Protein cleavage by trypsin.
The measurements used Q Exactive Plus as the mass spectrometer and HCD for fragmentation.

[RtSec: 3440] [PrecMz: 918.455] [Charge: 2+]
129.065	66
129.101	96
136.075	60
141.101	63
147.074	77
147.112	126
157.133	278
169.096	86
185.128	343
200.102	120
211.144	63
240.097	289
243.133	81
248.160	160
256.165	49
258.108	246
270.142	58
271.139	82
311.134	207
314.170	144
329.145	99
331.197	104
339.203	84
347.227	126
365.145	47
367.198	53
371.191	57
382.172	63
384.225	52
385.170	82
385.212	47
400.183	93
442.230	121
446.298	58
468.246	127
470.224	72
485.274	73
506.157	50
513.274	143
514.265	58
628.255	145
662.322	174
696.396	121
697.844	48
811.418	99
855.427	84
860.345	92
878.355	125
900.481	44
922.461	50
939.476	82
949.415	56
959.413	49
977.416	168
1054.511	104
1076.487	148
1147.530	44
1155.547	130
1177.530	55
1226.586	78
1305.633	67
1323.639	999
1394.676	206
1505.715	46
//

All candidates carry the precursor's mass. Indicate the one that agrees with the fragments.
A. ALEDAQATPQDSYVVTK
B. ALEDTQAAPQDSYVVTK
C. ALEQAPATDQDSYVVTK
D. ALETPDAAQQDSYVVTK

C: ALEQAPATDQDSYVVTK.

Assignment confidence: 0.99
Ion assignments: 129.101 y1-H2O+, 136.075 imm Y, 141.101 int. AP-CO, 147.112 y1+, 157.133 a2+, 169.096 int. AP, 185.128 b2+, 200.102 int. QA, 240.097 int. EQ-H2O, 243.133 int. LE, 248.160 y2+, 258.108 int. EQ, 270.142 int. PAT, 311.134 int. EQA-H2O, 314.170 b3+, 329.145 int. EQA, 347.227 y3+, 371.191 int. LEQ, 385.170 int. PATD, 442.230 b4+, 446.298 y4+, 485.274 a5+, 513.274 b5+, 628.255 int. PATDQD, 662.322 y12++, 696.396 y6+, 697.844 y13++, 811.418 y7+, 922.461 y8-NH3+, 939.476 y8+, 1054.511 y9+, 1155.547 y10+, 1226.586 y11+, 1305.633 y12-H2O+, 1323.639 y12+, 1394.676 y13+, 1505.715 y14-NH3+